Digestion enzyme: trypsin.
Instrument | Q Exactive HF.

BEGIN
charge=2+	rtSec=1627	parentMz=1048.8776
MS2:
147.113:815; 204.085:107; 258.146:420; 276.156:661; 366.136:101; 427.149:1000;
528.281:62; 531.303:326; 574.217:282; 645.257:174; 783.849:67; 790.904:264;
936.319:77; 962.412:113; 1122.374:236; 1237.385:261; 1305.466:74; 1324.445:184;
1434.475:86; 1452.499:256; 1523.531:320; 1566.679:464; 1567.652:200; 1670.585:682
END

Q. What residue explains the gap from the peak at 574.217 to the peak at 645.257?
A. The spacing comes out at 71.040. That corresponds to alanine (A), residue mass 71.037.

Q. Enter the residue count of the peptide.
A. Number of residues: 18.

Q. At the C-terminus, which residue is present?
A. Lysine [K].

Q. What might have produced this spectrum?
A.
1) YSDASDC[+57.0215]HGEDSQAFC[+47.9847]EK | 0.90

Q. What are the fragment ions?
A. 427.149 [y3], 147.113 [y1], 1670.585 [b15], 276.156 [y2], 258.146 [y2-H2O], 1523.531 [b14], 574.217 [y4], 1452.499 [b13], 1122.374 [b10], 1324.445 [b12], 645.257 [y5], 366.136 [b3], 1434.475 [b13-H2O], 936.319 [b8]